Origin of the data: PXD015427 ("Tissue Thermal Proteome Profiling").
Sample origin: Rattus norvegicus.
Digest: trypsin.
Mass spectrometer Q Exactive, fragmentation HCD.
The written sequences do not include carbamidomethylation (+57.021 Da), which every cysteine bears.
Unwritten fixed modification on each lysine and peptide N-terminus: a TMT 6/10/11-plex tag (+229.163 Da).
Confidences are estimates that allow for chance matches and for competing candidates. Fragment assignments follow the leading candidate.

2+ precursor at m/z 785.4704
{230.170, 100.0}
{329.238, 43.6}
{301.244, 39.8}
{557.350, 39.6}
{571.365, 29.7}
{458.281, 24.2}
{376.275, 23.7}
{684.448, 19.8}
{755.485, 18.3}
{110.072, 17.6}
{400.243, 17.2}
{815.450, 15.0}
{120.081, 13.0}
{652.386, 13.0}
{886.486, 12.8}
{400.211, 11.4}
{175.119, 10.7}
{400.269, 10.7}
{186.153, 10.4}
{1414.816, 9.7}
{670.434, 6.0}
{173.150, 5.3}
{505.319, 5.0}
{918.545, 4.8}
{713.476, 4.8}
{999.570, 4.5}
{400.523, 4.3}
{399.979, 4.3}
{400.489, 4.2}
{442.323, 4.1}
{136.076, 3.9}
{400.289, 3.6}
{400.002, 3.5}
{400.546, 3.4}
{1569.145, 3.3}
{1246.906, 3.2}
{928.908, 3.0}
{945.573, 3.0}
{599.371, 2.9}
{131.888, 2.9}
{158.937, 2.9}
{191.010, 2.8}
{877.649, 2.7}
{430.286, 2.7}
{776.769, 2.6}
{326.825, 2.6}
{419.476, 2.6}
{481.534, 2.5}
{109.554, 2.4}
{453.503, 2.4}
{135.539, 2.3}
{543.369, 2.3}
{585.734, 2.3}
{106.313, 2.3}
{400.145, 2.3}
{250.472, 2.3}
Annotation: 120.08 imm(F), 136.08 imm(Y), 230.17 intact tag, 301.24 a1+, 329.24 b1+, 376.28 y1+, 430.29 a2+, 458.28 b2+, 505.32 y2+, 543.37 a3+, 571.37 b3+, 652.39 y3+, 684.45 b4+, 755.49 b5+, 815.45 y4+, 886.49 y5+, 918.55 b6+, 999.57 y6+
Putative peptide: VELIAYFEK
Probability: 99%
Not ruled out: -
Mods: only the fixed ones | Calculated monoisotopic mass: 1568.9220 Da | Cleavages seen: 8 of 8 | Source protein: Methyl-CpG-binding protein 2 (Mecp2, Q00566) | Taxon: Rattus norvegicus | Precursor neutral mass: 1568.926 Da